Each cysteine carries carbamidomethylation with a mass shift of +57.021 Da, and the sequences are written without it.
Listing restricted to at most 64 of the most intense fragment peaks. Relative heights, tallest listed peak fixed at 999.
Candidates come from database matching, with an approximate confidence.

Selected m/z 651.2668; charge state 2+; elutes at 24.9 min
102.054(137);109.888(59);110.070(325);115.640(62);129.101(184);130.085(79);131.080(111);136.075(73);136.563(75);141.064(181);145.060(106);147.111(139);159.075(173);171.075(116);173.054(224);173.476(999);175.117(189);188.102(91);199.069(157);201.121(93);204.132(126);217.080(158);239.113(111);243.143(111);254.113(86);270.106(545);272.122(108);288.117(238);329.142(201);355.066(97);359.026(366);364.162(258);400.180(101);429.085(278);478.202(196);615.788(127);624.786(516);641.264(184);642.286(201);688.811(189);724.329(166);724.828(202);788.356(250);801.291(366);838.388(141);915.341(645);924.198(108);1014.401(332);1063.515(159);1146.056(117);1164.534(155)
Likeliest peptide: ASEVNCYNCGK (prob. 99%)
Elemental formula: C51H80N16O20S2
Calculated monoisotopic mass: 1300.5176 Da
Precursor mass error: +1.1 ppm
Cleavages seen: 9 of 10
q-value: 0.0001
Neutral mass: 1300.519 Da
Order not fixed by the main ion series: A1-S2
Explained peaks: 915.341 (y7), 270.106 (b3-H2O), 801.291 (y6), 1014.401 (y8), 364.162 (y3), 288.117 (b3), 478.202 (y4), 129.101 (y1-H2O), 641.264 (y5), 141.064 (b2-H2O), 159.075 (b2), 147.111 (y1), 102.054 (imm. E), 204.132 (y2), 131.080 (a2), 130.085 (y1-NH3), 136.075 (imm. Y)

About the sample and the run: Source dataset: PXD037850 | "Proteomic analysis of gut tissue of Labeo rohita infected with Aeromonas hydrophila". The sample comes from Labeo rohita. Recorded for this sample: material: intestine tissue; treatment: vehicle (PBS injection); time: 48 hours post infection. Digestion: trypsin. Spectra from Orbitrap Fusion, fragmentation method HCD.